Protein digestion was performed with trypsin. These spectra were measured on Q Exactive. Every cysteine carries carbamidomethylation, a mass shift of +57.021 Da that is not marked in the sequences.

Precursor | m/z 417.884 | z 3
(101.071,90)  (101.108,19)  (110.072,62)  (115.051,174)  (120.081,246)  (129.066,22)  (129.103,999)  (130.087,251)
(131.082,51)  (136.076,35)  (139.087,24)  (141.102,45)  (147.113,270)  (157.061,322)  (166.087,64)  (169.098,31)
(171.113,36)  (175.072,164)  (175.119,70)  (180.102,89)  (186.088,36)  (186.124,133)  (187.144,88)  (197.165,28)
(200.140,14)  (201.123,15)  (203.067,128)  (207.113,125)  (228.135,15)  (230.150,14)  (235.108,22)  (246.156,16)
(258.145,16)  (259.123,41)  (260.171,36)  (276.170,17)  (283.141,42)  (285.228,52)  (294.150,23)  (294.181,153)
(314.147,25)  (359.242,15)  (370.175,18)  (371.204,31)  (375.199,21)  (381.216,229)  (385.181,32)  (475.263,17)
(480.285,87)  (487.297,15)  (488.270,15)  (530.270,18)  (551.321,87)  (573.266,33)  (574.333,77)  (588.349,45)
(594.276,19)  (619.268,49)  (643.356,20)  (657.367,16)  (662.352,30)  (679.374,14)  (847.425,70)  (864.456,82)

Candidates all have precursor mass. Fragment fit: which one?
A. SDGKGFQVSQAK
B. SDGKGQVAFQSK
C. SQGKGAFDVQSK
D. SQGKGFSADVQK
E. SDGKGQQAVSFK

E, which is SDGKGQQAVSFK.

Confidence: confident
Marked peaks: y1 at 147.113 | y2 at 294.181 | y3 at 381.216 | y4 at 480.285 | y5 at 551.321 | y6 at 679.374 | y8 at 864.456 | b2 at 203.067 | b6 at 573.266 | y1-H2O at 129.103 | y1-NH3 at 130.087 | y2-H2O at 276.170 | y6-NH3 at 662.352 | y8-NH3 at 847.425 | y9-NH3 2+ at 488.270 | b4-H2O at 370.175 | a2 at 175.072 | int. AVS at 258.145 | int. GQQ at 314.147 | int. GKGQ at 371.204 | int. GQQA at 385.181 | Q immonium at 101.071 | K immonium at 101.108 | F immonium at 120.081